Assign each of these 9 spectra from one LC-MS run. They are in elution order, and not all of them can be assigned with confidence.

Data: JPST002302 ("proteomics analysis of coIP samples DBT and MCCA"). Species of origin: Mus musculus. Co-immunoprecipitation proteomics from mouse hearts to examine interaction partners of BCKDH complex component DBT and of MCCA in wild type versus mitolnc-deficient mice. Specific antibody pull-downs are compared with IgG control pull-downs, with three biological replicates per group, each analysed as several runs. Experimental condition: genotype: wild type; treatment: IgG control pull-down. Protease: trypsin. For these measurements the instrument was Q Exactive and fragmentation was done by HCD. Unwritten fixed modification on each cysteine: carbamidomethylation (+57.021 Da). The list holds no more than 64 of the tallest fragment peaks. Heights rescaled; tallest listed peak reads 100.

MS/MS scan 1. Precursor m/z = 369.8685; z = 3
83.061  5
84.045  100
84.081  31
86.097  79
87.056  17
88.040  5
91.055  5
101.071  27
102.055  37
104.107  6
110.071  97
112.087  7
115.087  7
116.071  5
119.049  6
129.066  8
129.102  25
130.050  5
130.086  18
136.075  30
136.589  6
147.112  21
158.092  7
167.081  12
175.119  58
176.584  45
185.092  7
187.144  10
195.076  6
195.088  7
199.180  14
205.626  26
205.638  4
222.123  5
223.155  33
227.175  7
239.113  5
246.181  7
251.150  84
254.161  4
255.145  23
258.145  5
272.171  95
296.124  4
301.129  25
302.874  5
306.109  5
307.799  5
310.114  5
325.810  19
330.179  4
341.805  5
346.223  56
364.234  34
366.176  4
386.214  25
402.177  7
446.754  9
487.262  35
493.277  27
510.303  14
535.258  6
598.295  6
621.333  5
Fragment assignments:
imm(E-H2O)	84.045
imm(L/I)	86.097
imm(N)	87.056
imm(Q)	101.071
imm(E)	102.055
imm(H)	110.071
imm(R-NH3)	112.087
y_2++	136.589
y_1-NH3+	158.092
y_1+	175.119
int. LL-CO	199.180
a_2+	223.155
int. LL	227.175
b_2+	251.150
y_2-H2O+	254.161
y_2-NH3+	255.145
y_2+	272.171
b_3-H2O+	346.223
b_3+	364.234
y_3+	386.214
y_4+	487.262
b_4+	493.277
y_5-NH3+	598.295
b_5+	621.333
Proposed peptides:
* HLLEQTNPR: 0.99
Chemical formula: C47H78N16O15
Theoretical neutral mass: 1106.5833 Da
Precursor mass error: +0.4 ppm
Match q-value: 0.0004
Residues whose order the peaks leave open: H1-L2

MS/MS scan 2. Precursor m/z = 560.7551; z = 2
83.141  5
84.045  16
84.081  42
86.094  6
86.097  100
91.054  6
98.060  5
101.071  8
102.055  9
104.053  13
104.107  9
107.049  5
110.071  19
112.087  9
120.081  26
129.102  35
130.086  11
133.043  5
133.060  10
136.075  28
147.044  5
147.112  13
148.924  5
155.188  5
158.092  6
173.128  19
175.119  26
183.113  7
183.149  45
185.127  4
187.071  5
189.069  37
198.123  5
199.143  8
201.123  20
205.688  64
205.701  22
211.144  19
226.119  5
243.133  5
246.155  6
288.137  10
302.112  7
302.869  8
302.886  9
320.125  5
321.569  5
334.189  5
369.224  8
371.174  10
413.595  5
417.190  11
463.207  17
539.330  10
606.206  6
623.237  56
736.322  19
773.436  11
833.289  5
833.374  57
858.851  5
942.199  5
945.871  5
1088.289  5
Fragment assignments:
imm(L/I)	86.097
imm(M)	104.053
imm(R-NH3)	112.087
imm(C(cam))	133.043
y_1-NH3+	158.092
y_1+	175.119
b_2+	189.069
b_3+	288.137
int. PIC	371.174
y_7++	417.190
y_4+	463.207
y_5-NH3+	606.206
y_5+	623.237
y_6+	736.322
y_7+	833.374
Proposed peptides:
* MGVPICGACR: 0.95
Chemical formula: C44H77N15O13S3
Theoretical neutral mass: 1119.4987 Da
Precursor mass error: -2.8 ppm
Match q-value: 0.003
Residues whose order the peaks leave open: M1-G2, G7-C9

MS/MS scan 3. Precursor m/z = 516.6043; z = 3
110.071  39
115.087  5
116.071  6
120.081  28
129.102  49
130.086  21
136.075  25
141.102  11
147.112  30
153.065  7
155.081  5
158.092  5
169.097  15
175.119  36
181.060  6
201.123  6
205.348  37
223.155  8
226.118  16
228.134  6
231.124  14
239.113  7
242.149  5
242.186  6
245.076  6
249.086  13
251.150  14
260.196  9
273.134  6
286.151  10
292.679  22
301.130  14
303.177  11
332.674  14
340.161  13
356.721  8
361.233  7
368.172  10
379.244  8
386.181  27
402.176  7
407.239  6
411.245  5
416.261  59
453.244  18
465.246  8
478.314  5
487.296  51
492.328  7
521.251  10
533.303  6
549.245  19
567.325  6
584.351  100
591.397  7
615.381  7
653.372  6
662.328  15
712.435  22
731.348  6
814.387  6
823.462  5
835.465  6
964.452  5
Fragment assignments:
imm(H)	110.071
imm(F)	120.081
imm(Y)	136.075
int. PA-CO	141.102
y_1-NH3+	158.092
int. PA	169.097
y_1+	175.119
int. LS	201.123
int. TH	239.113
int. LQ	242.149
int. HY-CO	273.134
y_2-NH3+	286.151
y_5++	292.679
int. HY	301.130
y_2+	303.177
b_3-H2O+	368.172
b_3+	386.181
int. THY	402.176
y_3+	416.261
y_4+	487.296
a_4+	521.251
b_4+	549.245
y_5-NH3+	567.325
y_5+	584.351
b_5+	662.328
b_6-H2O+	731.348
b_8+	964.452
Proposed peptides:
* FTHYLSTNPALQR: 0.99
Chemical formula: C70H106N20O20
Theoretical neutral mass: 1546.7892 Da
Precursor mass error: +1.2 ppm
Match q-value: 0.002
Residues whose order the peaks leave open: F1-H3, S6-N8
Probably co-isolated: LKHLVDEPQNLIK [z=3] - y_1+ 147.112, b_2+ 242.186, y_2+ 260.196, b_3+ 379.244, b_4+ 492.328, b_5+ 591.397, y_5+ 615.381, y_6+ 712.435, b_7+ 835.465

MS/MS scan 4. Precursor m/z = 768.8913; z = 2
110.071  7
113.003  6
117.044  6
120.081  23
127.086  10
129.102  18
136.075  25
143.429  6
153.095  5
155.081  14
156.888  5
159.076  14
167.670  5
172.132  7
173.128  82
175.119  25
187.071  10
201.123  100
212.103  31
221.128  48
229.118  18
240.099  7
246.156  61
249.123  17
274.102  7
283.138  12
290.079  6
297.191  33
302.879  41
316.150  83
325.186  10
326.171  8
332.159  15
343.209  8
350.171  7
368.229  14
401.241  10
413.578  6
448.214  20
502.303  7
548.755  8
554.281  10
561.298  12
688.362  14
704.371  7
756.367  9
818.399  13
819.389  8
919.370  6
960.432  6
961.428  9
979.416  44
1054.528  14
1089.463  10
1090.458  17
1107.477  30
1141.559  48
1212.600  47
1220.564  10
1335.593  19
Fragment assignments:
a_2+	127.086
imm(Y)	136.075
b_2+	155.081
y_1+	175.119
b_3+	212.103
y_2+	246.156
a_4+	297.191
b_4+	325.186
int. YPA	332.159
y_3+	343.209
y_6+	756.367
y_9+	1054.528
y_10+	1141.559
y_11+	1212.600
Proposed peptides:
* GPGLASGQLYSYPAR: 0.95
Chemical formula: C69H105N19O21
Theoretical neutral mass: 1535.7732 Da
Precursor mass error: -3.4 ppm
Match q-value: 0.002
Residues whose order the peaks leave open: G1-P2, G7-L9, Y10-Y12

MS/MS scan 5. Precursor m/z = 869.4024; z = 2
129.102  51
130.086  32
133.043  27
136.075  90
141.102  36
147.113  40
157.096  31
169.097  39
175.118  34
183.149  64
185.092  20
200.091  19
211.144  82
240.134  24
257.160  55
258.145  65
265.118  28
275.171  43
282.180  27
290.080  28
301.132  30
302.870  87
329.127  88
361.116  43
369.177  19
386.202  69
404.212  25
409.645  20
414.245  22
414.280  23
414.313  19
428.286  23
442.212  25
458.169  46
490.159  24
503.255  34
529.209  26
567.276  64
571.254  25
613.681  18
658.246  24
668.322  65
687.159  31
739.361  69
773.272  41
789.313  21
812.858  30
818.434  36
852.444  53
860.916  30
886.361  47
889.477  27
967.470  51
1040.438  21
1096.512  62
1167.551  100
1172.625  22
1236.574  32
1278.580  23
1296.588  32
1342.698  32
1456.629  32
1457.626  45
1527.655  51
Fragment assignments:
y_1-H2O+	129.102
y_1-NH3+	130.086
imm(C(cam))	133.043
imm(Y)	136.075
int. PA-CO	141.102
y_1+	147.113
int. PA	169.097
a_2+	183.149
b_2+	211.144
y_2-H2O+	257.160
y_2-NH3+	258.145
int. TY	265.118
y_2+	275.171
b_3+	282.180
int. CE	290.080
int. PAC	329.127
int. ACE	361.116
y_3-H2O+	386.202
y_3+	404.212
b_4+	442.212
int. PACE	458.169
int. CEAE	490.159
int. PACEA	529.209
y_4+	567.276
b_5+	571.254
int. PACEAE	658.246
y_5+	668.322
y_6+	739.361
y_14++	812.858
y_7+	852.444
b_8+	886.361
y_8+	967.470
y_9+	1096.512
y_10+	1167.551
y_11-H2O+	1278.580
y_11+	1296.588
y_12+	1456.629
y_12+ iso1	1457.626
y_13+	1527.655
Proposed peptides:
* LPACEAEDLATYEQK: 0.99
Chemical formula: C74H116N18O28S
Theoretical neutral mass: 1736.7927 Da
Precursor mass error: -1.4 ppm
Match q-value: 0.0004
Residues whose order the peaks leave open: none

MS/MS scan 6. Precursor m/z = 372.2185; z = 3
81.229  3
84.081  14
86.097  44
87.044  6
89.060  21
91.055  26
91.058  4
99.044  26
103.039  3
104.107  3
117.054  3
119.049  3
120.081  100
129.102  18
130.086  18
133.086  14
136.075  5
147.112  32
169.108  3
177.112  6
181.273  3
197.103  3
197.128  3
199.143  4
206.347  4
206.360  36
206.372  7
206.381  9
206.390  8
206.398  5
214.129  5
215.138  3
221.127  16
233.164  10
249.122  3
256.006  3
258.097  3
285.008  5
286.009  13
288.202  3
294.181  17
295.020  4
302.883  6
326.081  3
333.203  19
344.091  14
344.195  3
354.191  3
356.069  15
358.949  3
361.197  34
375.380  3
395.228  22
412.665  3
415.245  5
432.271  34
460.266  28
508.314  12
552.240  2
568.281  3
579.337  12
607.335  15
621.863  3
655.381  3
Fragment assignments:
imm(K-NH3)	84.081
imm(L/I)	86.097
imm(F)	120.081
y_1-H2O+	129.102
y_1-NH3+	130.086
y_1+	147.112
b_2-NH3+	197.103
int. IT-H2O	197.128
b_2+	214.129
int. IT	215.138
int. TF-CO	221.127
int. TF	249.122
y_2+	294.181
a_3+	333.203
b_3+	361.197
y_3+	395.228
a_4+	432.271
b_4+	460.266
y_4+	508.314
a_5+	579.337
b_5+	607.335
y_5+	655.381
Proposed peptides:
* RGFVFITFK: 0.99
Chemical formula: C56H83N13O11
Theoretical neutral mass: 1113.6335 Da
Precursor mass error: +0.2 ppm
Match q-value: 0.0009
Residues whose order the peaks leave open: R1-G2

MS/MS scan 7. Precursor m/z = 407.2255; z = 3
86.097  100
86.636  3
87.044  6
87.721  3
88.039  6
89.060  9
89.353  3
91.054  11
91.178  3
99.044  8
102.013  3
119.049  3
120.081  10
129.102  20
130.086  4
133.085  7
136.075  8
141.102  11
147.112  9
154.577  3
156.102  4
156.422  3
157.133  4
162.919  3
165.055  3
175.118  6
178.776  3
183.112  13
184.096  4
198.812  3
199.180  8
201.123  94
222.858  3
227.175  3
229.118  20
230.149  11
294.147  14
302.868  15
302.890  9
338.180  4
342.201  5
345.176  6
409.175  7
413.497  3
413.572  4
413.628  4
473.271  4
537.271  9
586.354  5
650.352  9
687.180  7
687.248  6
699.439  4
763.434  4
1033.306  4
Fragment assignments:
imm(L/I)	86.097
a_1+	88.039
y_1-H2O+	129.102
y_1-NH3+	130.086
y_1+	147.112
int. LL-CO	199.180
a_2+	201.123
int. LL	227.175
b_2+	229.118
y_2-CH4SO+	230.149
y_2+	294.147
b_3+	342.201
y_3-CH4SO+	345.176
y_3+	409.175
y_4-CH4SO+	473.271
y_4+	537.271
y_5-CH4SO+	586.354
y_5+	650.352
y_6-CH4SO+	699.439
y_6+	763.434
Proposed peptides:
* DLLDIIKDM(ox)K: 0.99
Chemical formula: C53H94N12O18S
Theoretical neutral mass: 1218.6530 Da
Precursor mass error: +1.4 ppm
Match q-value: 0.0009
Residues whose order the peaks leave open: D1-L2

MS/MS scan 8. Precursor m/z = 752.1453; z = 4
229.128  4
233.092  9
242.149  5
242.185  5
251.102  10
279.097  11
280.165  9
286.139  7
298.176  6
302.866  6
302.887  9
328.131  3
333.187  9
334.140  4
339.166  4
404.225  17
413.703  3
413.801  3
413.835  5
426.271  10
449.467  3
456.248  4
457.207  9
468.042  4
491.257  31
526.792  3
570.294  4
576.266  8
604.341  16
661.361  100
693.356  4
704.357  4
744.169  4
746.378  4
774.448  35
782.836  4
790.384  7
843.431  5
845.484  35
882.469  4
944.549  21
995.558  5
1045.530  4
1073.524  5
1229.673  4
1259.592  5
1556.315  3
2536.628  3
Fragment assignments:
y_2-NH3+	229.128
int. ALG	242.149
int. LK	242.185
a_2+	251.102
b_2+	279.097
int. PSL-H2O	280.165
int. DIG	286.139
int. PSL	298.176
y_3+	333.187
int. GFE	334.140
y_4+	404.225
int. PSLK	426.271
int. PPFD	457.207
y_5+	491.257
int. PPFDI	570.294
b_5+	576.266
y_6+	604.341
y_7+	661.361
b_6+	704.357
y_8+	774.448
y_9+	845.484
y_10+	944.549
b_9+	1045.530
y_13+	1229.673
Proposed peptides:
* YDPSLKPPFDIGFEGIGEVVALGLSASAR: 0.90
Chemical formula: C138H213N33O42
Theoretical neutral mass: 3004.5546 Da
Precursor mass error: -0.8 ppm
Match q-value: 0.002
Residues whose order the peaks leave open: Y1-D2, P3-L5, P7-F9, D10-I16, G17-V19, S27-R29

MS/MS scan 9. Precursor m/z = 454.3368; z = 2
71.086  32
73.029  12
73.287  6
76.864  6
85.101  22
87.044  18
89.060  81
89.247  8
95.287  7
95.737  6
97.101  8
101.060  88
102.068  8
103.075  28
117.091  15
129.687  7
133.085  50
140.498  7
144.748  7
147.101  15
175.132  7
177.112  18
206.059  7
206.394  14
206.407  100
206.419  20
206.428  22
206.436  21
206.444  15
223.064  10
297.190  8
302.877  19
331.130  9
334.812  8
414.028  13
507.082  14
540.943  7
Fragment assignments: no ion series assigned
Proposed peptides: none found